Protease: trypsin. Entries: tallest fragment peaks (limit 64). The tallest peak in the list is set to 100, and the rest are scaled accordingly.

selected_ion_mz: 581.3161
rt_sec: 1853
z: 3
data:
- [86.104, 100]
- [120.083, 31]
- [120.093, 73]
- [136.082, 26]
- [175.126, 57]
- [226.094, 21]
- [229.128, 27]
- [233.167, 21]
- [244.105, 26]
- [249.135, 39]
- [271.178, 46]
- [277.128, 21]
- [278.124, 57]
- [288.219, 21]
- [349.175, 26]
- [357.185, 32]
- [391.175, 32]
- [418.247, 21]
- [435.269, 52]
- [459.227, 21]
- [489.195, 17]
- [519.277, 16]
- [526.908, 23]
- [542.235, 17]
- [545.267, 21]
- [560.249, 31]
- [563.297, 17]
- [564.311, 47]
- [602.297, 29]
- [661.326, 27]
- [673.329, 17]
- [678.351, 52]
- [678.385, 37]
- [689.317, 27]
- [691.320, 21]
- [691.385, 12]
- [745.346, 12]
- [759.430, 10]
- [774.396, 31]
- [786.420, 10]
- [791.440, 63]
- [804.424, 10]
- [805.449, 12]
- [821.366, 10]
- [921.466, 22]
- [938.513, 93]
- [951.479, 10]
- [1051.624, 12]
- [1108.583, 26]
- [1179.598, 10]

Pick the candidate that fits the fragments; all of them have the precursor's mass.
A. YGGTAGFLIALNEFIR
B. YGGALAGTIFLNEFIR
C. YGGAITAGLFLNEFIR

Selected: C, YGGAITAGLFLNEFIR. The b and y ions that match come to 6 for A, 10 for B and 12 for C.

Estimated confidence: firm
What each peak is: 120.083 is imm(F), 271.178 is y2-NH3, 278.124 is b3, 418.247 is y3-NH3, 435.269 is y3, 545.267 is b6-H2O, 563.297 is b6, 564.311 is y4, 661.326 is y5-NH3, 673.329 is b8-H2O, 678.351 is y5, 691.320 is b8, 774.396 is y6-NH3, 786.420 is b9-H2O, 791.440 is y6, 804.424 is b9, 921.466 is y7-NH3, 938.513 is y7, 951.479 is b10, 1051.624 is y8, 1108.583 is y9